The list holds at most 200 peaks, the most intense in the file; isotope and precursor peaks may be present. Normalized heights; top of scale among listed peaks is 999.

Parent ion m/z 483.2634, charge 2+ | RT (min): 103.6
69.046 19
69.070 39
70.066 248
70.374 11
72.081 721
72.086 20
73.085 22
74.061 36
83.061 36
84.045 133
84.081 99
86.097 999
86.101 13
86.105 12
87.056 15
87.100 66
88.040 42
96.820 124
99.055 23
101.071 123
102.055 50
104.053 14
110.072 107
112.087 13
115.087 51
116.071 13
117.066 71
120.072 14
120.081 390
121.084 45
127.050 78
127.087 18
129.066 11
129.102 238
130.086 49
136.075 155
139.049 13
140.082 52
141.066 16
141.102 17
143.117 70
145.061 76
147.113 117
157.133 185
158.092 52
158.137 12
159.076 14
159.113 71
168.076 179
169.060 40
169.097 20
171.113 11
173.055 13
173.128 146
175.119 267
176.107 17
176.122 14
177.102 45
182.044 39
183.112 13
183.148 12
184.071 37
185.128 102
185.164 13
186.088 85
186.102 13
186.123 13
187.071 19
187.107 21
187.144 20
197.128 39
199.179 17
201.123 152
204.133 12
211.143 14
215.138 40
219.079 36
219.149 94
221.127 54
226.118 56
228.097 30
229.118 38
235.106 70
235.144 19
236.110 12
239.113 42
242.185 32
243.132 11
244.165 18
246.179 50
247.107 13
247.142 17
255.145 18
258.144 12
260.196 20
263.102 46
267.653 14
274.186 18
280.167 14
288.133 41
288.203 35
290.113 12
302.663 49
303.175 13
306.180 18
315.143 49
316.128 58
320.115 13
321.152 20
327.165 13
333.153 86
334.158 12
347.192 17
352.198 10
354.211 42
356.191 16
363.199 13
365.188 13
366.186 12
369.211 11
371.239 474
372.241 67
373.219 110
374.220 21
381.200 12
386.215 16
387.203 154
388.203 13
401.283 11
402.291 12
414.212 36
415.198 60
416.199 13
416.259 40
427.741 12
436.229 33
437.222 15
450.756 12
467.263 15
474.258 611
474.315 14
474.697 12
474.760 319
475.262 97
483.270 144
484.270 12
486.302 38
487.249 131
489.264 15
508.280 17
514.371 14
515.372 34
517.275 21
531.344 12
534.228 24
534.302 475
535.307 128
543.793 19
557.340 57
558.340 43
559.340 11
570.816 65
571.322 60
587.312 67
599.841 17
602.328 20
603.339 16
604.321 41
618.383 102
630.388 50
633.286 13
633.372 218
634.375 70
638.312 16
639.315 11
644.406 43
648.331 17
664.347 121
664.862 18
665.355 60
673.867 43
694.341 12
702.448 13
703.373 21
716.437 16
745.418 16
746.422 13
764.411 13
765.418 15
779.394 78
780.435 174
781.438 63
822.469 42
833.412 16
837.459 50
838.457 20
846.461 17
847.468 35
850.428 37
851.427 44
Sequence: QGFVYPVR
Match confidence: 99%
Calculated mass: 964.5131 Da | Error: -0.8 ppm | Intensity explained: 46% | Precursor neutral mass: 964.512 Da
Labelled peaks: y1+ = 175.12, y2+ = 274.19, y3+ = 371.24, y4+ = 534.30, y4++ = 267.65, y5+ = 633.37, y6+ = 780.44, y7+ = 837.46, b2+ = 186.09, b3+ = 333.15, y3-NH3+ = 354.21, y4-NH3+ = 517.28, b2-H2O+ = 168.08, b2-NH3+ = 169.06, b3-H2O+ = 315.14, b3-NH3+ = 316.13, b4-H2O+ = 414.21, b4-NH3+ = 415.20, a1+ = 101.07, a2+ = 158.09, prec-H2O++ = 474.26, internal PV = 197.13, internal FV-CO = 219.15, internal FV = 247.14, P immonium = 70.07, V immonium = 72.08, Q-NH3 immonium = 84.05, R-NH3 immonium = 112.09, F immonium = 120.08, Y immonium = 136.08, V immonium M+1 = 73.09, F immonium M+1 = 121.08, y1+ M+1 = 176.12, b3+ M+1 = 334.16, y3+ M+1 = 372.24, b4-NH3+ M+1 = 416.20, prec-H2O++ M+1 = 474.76, prec-H2O++ M+2 = 475.26, y4+ M+1 = 535.31, y5+ M+1 = 634.38, y6+ M+1 = 781.44, y7+ M+1 = 838.46

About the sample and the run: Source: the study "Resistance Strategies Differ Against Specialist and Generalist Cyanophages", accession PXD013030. Sample details: organism: Synechococcus; treatment: cyanophage infection. Digestion of the proteins employed trypsin. The mass spectrometer used was Q Exactive, with HCD as the fragmentation method.